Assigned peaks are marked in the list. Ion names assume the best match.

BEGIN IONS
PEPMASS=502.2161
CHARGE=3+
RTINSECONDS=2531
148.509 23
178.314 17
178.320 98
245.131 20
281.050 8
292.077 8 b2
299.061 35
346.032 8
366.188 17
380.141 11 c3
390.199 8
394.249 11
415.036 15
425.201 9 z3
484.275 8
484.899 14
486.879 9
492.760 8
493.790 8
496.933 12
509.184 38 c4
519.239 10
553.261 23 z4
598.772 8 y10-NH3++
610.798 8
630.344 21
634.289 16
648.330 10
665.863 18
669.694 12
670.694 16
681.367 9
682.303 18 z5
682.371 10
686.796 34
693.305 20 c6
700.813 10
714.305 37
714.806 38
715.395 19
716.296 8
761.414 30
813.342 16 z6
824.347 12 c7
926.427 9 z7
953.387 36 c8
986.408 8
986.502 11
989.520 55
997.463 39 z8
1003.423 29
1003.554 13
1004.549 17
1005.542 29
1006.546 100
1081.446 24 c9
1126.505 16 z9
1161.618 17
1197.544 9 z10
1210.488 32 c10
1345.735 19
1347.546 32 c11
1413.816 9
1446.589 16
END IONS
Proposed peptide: MC(+57.02)AEALMEQEHR, probability 99%
Modifications: carbamidomethylation on C2
Formula: C59H97N19O21S3
Theoretical neutral mass: 1503.6269 Da
Precursor mass error: -0.3 ppm
Bonds covered: 10 of 11
Measured neutral mass: 1503.626 Da
Stretches of unproven order: M1-C2

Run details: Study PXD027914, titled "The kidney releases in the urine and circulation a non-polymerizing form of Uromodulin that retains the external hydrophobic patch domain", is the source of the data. Recorded for this sample: organism: Homo sapiens; method: Orbitrap Fusion Lumos, trypsin digest, EThcD. The digest was prepared with trypsin. Fragmentation by EThcD.